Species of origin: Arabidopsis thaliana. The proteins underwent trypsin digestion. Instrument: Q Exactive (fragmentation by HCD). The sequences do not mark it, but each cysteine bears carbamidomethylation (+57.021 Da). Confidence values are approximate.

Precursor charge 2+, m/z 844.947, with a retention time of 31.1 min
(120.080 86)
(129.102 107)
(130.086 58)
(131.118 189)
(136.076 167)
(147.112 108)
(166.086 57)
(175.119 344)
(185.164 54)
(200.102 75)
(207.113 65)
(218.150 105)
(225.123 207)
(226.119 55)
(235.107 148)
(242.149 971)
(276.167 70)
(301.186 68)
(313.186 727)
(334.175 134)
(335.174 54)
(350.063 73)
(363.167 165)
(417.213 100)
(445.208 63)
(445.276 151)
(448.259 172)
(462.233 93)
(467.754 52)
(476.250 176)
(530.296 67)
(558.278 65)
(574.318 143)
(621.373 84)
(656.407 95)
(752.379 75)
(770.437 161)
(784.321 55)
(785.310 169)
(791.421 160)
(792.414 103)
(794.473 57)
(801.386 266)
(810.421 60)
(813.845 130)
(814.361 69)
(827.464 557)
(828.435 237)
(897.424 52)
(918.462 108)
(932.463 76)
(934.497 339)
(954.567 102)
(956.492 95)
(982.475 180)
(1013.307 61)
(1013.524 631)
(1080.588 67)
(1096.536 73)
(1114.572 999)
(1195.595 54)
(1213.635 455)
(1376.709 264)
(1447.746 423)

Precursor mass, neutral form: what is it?
Computed: 1687.879 Da. Method: (m/z − 1.00728) × 2.

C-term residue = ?
Lysine, i.e. K.

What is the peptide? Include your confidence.
IQAYVTGEGPVENLAK, 99%

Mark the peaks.
129.102,y1-H2O+
130.086,y1-NH3+
136.076,imm Y
147.112,y1+
200.102,int. QA
207.113,int. AY-CO
218.150,y2+
225.123,b2-NH3+
235.107,int. AY
242.149,b2+
313.186,b3+
334.175,int. AYV
363.167,int. QAY
445.276,y4+
462.233,int. QAYV
476.250,b4+
574.318,y5+
770.437,y7+
827.464,y8+
1013.524,y10+
1114.572,y11+
1213.635,y12+
1376.709,y13+
1447.746,y14+

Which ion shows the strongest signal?
Peak at m/z 1114.572, assigned y11+: the last 11 residues (TGEGPVENLAK), charge 1+.